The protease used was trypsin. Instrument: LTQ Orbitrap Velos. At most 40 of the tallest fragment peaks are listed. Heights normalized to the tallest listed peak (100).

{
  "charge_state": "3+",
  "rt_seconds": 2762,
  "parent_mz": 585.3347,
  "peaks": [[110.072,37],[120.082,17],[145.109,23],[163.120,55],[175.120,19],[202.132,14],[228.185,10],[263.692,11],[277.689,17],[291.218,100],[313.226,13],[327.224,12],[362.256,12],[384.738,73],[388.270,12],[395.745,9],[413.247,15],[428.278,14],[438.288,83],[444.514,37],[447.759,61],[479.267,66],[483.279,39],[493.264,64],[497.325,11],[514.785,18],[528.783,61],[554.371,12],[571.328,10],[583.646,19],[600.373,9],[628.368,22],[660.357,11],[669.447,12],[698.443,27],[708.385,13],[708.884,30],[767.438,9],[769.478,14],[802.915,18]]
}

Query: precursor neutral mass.
1752.982 Da [(m/z − 1.00728) × 3].

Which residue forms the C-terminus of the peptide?
K (lysine).

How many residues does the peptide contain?
It contains 11 residues.

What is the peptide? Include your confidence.
(itraq4)-K(itraq4)HVDGC(cam)AIFFK(itraq4)
Confidence: 0.99
Close rivals: n/a

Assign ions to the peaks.
imm(H)	110.072
imm(F)	120.082
intact tag	145.109
b2²⁺	277.689
y1	291.218
b3²⁺	327.224
b4²⁺	384.738
b5²⁺	413.247
y2	438.288
internal AIFF	479.267
b6²⁺	493.264
b7²⁺	528.783
b2	554.371
y4	698.443
y5	769.478